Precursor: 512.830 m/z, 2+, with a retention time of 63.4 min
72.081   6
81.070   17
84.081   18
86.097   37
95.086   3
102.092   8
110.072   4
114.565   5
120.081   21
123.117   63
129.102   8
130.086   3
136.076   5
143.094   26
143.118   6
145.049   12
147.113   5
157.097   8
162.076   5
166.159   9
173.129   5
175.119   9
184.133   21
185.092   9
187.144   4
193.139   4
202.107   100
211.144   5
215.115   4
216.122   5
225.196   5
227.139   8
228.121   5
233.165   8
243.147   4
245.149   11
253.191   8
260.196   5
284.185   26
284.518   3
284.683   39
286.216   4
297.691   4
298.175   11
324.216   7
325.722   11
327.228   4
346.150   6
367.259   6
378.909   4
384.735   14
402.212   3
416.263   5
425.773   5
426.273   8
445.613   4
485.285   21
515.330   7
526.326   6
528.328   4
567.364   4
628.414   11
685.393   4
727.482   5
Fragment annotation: 72.08 Imm-V | 86.10 Imm-L/I | 157.10 a2 | 175.12 y1 | 185.09 b2 | 298.18 b3 | 416.26 y4 | 515.33 y5 | 628.41 y6 | 727.48 y7
Putative IDs:
1) SPLVLVAVAR	firm
PTMs: none; Monoisotopic mass: 1023.6441 Da; Explained intensity: 15%; Taxon: Mus musculus; Observed mass: 1023.645 Da

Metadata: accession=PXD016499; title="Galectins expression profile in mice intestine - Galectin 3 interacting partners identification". The sample analysed here came from Mus musculus. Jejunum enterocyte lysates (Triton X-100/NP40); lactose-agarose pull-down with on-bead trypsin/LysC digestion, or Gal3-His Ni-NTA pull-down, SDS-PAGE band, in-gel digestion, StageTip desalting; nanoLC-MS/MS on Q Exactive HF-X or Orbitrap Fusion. Conditions of this sample: strain: C57BL/6; material: jejunum enterocytes. The peptides result from digestion with trypsin. Which fragmentation method? HCD.